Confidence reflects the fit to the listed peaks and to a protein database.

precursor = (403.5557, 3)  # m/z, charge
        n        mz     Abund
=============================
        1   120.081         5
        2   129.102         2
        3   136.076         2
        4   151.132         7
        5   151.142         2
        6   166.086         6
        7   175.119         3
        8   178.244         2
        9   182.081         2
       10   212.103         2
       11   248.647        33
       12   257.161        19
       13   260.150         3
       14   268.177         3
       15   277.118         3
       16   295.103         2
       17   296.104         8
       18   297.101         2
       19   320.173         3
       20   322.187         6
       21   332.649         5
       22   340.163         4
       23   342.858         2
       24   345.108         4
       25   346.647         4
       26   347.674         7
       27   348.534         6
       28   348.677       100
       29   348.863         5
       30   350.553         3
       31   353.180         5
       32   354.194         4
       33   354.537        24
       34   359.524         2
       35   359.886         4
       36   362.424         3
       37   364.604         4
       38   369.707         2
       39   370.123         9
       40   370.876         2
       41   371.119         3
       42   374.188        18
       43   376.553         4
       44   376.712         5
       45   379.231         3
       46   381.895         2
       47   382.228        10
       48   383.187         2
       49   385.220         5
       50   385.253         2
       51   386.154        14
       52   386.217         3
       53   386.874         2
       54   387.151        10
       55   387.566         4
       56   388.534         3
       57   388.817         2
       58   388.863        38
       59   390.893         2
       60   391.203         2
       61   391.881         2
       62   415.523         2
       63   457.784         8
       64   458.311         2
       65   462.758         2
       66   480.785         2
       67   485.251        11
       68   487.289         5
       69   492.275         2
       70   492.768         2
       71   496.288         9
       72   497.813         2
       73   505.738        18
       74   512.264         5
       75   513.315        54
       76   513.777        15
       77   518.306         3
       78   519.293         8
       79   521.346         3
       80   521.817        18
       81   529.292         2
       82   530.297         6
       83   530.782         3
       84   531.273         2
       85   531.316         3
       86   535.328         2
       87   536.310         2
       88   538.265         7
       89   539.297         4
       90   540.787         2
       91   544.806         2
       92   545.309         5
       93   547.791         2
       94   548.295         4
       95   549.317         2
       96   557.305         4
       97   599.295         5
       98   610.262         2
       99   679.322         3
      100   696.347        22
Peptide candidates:
- KRIDPNYRF, 99%
Modifications: none
Chemical formula: C55H85N17O14
Theoretical neutral mass: 1207.6462 Da
Error: -0.8 ppm
Explained intensity: 44%
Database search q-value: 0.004
Protein match: Triacylglycerol hydrolase DDHD2 (DDHD2, O94830)
Residues: 519-527
Order not fixed by the main ion series: R2-D4
Peak labels:
mz,ion
348.677,y5++
513.315,b4+
248.647,b4-NH3++
696.347,y5+
257.161,b4++
513.777,b8-NH3++
485.251,y3+
496.288,b4-NH3+
322.187,y2+
166.086,y1+
385.220,int. RID
120.081,imm(F)
599.295,y4+
354.194,b6-NH3++
340.163,y5-NH3++
679.322,y5-NH3+
268.177,b2-NH3+
320.173,int. YR
136.076,imm(Y)
212.103,int. PN
540.787,y8++

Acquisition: The sample material stems from Homo sapiens. The sample: material: CD34-enriched hematopoietic progenitor cells from mobilized blood; clinical group: benign (no hematological malignancy); extract: HLA class I peptides (W6/32 immunoaffinity); method: nano-LC-MS/MS, Orbitrap Fusion Lumos, CID, positive. Measurement was carried out with no protease digestion. Fragment ions were generated by CID.